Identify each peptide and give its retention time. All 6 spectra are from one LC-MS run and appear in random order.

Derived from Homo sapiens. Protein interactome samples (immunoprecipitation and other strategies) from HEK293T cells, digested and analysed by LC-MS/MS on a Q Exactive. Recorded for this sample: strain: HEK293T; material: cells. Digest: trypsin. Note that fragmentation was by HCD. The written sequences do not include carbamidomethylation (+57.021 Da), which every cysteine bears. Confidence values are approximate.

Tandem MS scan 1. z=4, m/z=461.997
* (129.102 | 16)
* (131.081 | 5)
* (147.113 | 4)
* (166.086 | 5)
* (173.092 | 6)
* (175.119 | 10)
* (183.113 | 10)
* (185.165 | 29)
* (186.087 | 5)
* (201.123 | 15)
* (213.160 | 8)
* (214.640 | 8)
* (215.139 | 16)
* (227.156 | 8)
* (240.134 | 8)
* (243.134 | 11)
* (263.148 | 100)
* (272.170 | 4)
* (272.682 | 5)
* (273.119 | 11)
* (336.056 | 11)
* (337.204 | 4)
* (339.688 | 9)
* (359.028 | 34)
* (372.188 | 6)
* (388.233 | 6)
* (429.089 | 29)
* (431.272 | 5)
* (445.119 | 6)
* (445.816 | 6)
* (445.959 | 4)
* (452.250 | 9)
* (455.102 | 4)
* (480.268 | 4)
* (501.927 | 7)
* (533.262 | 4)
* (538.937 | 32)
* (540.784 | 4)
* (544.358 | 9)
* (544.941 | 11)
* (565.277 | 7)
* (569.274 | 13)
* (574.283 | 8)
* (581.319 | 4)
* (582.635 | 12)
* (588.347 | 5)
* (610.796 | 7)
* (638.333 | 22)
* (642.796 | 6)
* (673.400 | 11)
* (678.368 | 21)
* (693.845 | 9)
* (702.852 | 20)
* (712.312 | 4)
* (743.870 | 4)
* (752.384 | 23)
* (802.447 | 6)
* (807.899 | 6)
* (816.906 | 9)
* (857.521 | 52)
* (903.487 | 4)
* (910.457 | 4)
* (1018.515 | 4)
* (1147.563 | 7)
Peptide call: VLEVEKEDTEELRQK
Reliability: high, 99%
Assigned peaks: 147.113 is y1 | 431.272 is y3 | 544.358 is y4 | 272.682 is y4++ | 673.400 is y5 | 337.204 is y5++ | 802.447 is y6 | 903.487 is y7 | 452.250 is y7++ | 1018.515 is y8 | 1147.563 is y9 | 574.283 is y9++ | 638.333 is y10++ | 702.852 is y11++ | 752.384 is y12++ | 501.927 is y12+++ | 816.906 is y13++ | 544.941 is y13+++ | 582.635 is y14+++ | 213.160 is b2 | 129.102 is y1-H2O | 565.277 is y9-H2O++ | 693.845 is y11-H2O++ | 743.870 is y12-NH3++ | 807.899 is y13-H2O++ | 642.796 is b11-NH3++ | 185.165 is a2
Eluted at 48.9 min

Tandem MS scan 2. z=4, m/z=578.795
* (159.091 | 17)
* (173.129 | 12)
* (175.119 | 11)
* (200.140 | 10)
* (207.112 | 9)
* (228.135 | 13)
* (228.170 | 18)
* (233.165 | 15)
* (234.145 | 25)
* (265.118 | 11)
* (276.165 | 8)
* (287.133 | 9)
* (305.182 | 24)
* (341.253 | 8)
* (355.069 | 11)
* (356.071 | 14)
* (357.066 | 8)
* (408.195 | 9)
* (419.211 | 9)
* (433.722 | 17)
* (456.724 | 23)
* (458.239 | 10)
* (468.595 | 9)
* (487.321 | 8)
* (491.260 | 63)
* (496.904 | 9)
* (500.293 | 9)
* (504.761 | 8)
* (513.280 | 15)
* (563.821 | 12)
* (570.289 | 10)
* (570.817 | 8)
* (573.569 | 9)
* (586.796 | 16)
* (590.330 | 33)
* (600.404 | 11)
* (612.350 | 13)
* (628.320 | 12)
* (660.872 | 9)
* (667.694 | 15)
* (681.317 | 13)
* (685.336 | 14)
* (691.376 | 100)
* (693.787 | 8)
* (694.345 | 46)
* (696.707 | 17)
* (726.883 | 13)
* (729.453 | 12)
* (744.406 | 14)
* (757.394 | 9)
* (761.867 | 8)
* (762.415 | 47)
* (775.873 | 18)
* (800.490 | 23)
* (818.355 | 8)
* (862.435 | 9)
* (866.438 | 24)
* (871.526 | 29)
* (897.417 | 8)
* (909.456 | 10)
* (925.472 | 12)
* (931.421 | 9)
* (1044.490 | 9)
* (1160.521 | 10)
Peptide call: VKLFTAHNNM(ox)TNYATVWASK
Reliability: high, 99%
Assigned peaks: 234.145 is y2 | 305.182 is y3 | 491.260 is y4 | 590.330 is y5 | 691.376 is y6 | 762.415 is y7 | 925.472 is y8 | 228.170 is b2 | 341.253 is b3 | 513.280 is b9++ | 586.796 is b10++ | 694.345 is b12++ | 775.873 is b13++ | 744.406 is y7-H2O | 504.761 is b9-NH3++ | 628.320 is b11-H2O++ | 685.336 is b12-H2O++ | 458.239 is int(ATVW) | 159.091 is imm(W)
Eluted at 86.4 min

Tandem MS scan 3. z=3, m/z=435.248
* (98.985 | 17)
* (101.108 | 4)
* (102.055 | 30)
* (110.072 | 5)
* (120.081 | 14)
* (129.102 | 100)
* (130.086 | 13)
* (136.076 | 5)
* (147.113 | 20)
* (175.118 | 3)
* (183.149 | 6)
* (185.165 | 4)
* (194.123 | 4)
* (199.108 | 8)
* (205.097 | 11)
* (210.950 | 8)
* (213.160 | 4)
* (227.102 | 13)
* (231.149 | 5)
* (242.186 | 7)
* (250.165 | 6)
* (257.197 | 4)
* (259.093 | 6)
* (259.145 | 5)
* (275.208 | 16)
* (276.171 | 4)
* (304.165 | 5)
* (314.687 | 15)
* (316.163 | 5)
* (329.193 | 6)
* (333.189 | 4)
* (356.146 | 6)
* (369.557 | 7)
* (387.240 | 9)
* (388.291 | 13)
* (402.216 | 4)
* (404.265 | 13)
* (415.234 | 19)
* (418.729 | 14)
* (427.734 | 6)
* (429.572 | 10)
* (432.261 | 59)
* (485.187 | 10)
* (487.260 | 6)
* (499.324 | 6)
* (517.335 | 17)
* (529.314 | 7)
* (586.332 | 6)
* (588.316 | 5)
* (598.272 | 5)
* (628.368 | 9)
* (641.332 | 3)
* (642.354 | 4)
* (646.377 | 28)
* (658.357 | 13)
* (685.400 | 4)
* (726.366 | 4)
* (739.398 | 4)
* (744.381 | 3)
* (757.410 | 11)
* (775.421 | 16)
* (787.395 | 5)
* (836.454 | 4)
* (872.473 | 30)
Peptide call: KFGVPEEEIKK
Reliability: high, 99%
Assigned peaks: 147.113 is y1 | 275.208 is y2 | 388.291 is y3 | 517.335 is y4 | 646.377 is y5 | 775.421 is y6 | 872.473 is y7 | 588.316 is y10++ | 276.171 is b2 | 333.189 is b3 | 432.261 is b4 | 529.314 is b5 | 658.357 is b6 | 787.395 is b7 | 129.102 is y1-H2O | 130.086 is y1-NH3 | 257.197 is y2-H2O | 499.324 is y4-H2O | 250.165 is y4-H2O++ | 628.368 is y5-H2O | 314.687 is y5-H2O++ | 757.410 is y6-H2O | 427.734 is y7-H2O++ | 259.145 is b2-NH3 | 316.163 is b3-NH3 | 415.234 is b4-NH3 | 641.332 is b6-NH3 | 101.108 is a1 | 404.265 is a4 | 429.572 is parent-NH3+++ | 199.108 is int(PE-CO) | 205.097 is int(FG) | 227.102 is int(PE) | 242.186 is int(IK) | 259.093 is int(EE) | 304.165 is int(FGV) | 356.146 is int(PEE) | 485.187 is int(PEEE) | 598.272 is int(PEEEI) | 726.366 is int(PEEEIK) | 102.055 is imm(E) | 120.081 is imm(F)
Eluted at 44.7 min

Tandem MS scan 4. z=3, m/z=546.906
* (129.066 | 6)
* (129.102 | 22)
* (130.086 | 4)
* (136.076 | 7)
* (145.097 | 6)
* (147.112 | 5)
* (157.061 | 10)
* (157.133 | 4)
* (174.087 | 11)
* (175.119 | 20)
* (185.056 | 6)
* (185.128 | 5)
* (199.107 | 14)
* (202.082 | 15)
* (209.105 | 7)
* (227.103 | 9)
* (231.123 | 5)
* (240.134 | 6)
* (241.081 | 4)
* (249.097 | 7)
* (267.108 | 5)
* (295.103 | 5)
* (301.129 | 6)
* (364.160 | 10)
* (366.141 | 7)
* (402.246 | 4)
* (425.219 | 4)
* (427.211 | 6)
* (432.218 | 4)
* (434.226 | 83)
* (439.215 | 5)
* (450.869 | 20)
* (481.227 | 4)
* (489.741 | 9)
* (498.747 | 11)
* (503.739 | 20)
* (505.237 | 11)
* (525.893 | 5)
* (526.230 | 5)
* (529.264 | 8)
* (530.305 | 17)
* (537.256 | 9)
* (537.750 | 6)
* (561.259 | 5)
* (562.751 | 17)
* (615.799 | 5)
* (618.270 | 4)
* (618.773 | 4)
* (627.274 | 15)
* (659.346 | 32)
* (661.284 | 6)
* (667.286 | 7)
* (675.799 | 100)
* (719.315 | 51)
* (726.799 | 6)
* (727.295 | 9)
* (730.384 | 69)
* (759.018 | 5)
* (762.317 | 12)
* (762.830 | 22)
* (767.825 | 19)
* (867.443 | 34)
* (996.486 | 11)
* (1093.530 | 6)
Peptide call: NSSPEDRYEEQER
Reliability: high, 99%
Assigned peaks: 175.119 is y1 | 432.218 is y3 | 561.259 is y4 | 505.237 is y7++ | 562.751 is y8++ | 627.274 is y9++ | 675.799 is y10++ | 450.869 is y10+++ | 719.315 is y11++ | 762.830 is y12++ | 202.082 is b2 | 618.270 is y9-H2O++ | 667.286 is y10-NH3++ | 185.056 is b2-NH3 | 174.087 is a2 | 136.076 is imm(Y) | 618.773 is y9-H2O++ iso1
Eluted at 23.8 min

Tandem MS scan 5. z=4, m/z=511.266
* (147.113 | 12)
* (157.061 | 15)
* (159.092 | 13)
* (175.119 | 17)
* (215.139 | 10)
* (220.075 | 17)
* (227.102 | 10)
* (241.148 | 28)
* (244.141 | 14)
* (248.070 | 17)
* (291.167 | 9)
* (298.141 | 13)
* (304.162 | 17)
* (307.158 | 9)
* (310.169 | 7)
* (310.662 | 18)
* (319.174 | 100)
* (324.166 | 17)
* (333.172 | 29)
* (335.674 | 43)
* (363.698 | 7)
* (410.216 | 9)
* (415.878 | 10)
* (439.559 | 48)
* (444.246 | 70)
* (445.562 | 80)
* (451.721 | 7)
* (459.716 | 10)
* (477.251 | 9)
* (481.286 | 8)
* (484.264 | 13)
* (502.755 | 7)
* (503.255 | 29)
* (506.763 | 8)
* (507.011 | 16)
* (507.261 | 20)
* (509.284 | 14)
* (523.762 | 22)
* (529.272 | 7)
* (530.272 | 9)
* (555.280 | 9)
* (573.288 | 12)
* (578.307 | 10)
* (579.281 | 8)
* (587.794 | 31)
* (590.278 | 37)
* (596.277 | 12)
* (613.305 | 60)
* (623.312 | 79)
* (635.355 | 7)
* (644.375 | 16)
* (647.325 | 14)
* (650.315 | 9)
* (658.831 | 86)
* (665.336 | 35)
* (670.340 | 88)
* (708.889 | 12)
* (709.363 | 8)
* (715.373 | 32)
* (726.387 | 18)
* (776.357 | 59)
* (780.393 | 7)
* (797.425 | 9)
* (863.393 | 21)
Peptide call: QRQAELAAQKAREEEER
Reliability: high, 99%
Assigned peaks: 175.119 is y1 | 304.162 is y2 | 459.716 is y7++ | 523.762 is y8++ | 587.794 is y9++ | 623.312 is y10++ | 415.878 is y10+++ | 658.831 is y11++ | 439.559 is y11+++ | 715.373 is y12++ | 477.251 is y12+++ | 484.264 is b4 | 613.305 is b5 | 307.158 is b5++ | 726.387 is b6 | 363.698 is b6++ | 797.425 is b7 | 579.281 is y9-NH3++ | 650.315 is y11-NH3++ | 596.277 is b5-NH3 | 709.363 is b6-NH3 | 780.393 is b7-NH3 | 506.763 is parent-H2O++++ | 507.011 is parent-NH3++++ | 507.261 is parent-NH3++++ iso1
Eluted at 29.3 min

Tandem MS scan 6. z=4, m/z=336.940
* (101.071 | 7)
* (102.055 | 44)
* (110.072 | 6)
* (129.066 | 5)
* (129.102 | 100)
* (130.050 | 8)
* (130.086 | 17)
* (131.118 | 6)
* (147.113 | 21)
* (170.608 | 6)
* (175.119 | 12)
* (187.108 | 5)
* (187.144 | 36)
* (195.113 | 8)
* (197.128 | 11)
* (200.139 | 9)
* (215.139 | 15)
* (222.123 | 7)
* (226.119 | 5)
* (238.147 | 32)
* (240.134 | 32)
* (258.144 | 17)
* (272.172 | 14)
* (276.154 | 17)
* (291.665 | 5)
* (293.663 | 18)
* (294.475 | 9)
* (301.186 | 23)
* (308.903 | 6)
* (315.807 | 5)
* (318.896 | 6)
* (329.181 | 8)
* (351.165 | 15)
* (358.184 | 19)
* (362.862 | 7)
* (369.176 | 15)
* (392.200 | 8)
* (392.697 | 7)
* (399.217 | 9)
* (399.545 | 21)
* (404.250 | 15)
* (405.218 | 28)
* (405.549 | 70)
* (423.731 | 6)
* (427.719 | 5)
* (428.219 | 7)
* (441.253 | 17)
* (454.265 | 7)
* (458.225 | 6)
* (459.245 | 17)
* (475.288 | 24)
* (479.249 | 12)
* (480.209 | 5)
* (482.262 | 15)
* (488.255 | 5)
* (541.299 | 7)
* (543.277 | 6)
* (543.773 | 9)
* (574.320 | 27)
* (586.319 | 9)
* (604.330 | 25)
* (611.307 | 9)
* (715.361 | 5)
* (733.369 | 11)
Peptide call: IQKELEEAKEK
Reliability: high, 99%
Assigned peaks: 147.113 is y1 | 276.154 is y2 | 404.250 is y3 | 475.288 is y4 | 238.147 is y4++ | 604.330 is y5 | 733.369 is y6 | 423.731 is y7++ | 488.255 is y8++ | 129.102 is y1-H2O | 130.086 is y1-NH3 | 258.144 is y2-H2O | 586.319 is y5-H2O | 293.663 is y5-H2O++ | 715.361 is y6-H2O | 358.184 is y6-H2O++ | 479.249 is y8-H2O++ | 482.262 is b4-NH3 | 329.181 is int(EAK) | 458.225 is int(EEAK) | 101.071 is imm(Q) | 102.055 is imm(E)
Eluted at 18.7 min